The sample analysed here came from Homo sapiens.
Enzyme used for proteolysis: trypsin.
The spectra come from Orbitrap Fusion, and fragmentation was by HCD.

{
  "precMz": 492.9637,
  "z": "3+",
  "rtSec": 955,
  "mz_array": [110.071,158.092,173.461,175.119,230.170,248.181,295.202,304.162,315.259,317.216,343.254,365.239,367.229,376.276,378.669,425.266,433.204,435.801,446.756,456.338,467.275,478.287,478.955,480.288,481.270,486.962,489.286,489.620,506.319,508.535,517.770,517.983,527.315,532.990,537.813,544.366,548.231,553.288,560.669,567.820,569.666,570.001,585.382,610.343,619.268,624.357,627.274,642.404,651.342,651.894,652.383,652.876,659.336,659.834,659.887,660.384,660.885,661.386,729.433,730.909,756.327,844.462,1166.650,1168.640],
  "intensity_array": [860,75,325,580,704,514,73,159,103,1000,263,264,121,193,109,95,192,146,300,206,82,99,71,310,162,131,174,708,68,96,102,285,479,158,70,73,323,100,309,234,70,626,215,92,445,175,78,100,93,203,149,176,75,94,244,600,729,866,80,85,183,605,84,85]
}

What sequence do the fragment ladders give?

The precursor is at m/z 492.9637, its charge is 3+, and its neutral mass is 1475.869 Da.

b ladder, read from the N-terminal end, beginning with a proton (1.007):
b1 343.254: +342.247 = L/I with the terminal +229.16
b2 456.338: +113.084 = L/I
b3 585.382: +129.044 = E
b4 642.404: +57.022 = G
b5 729.433: +87.029 = S
b6 844.462: +115.029 = D
MH+ minus water minus the last b ion: 614.40 = residues left unassigned

Putting the steps together: (+229.16)-LLEGSD[614.40]. This is not a full sequence. I and L are not distinguished.

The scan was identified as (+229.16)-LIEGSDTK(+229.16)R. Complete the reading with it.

TK(+229.16)R weighs 614.407, for the gap of 614.40.
Its calculated mass is 1475.871 Da, and the precursor gives 1475.869.

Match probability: 99%
Fragment matches: 158.092 [y1-17], 175.119 [y1], 230.170 [whole tag], 315.259 [a1], 317.216 [y3^2+], 343.254 [b1], 446.756 [y6^2+], 456.338 [b2], 486.962 [p-18^3+], 567.820 [y8^2+], 585.382 [b3], 642.404 [b4], 651.894 [b8^2+], 729.433 [b5], 844.462 [b6]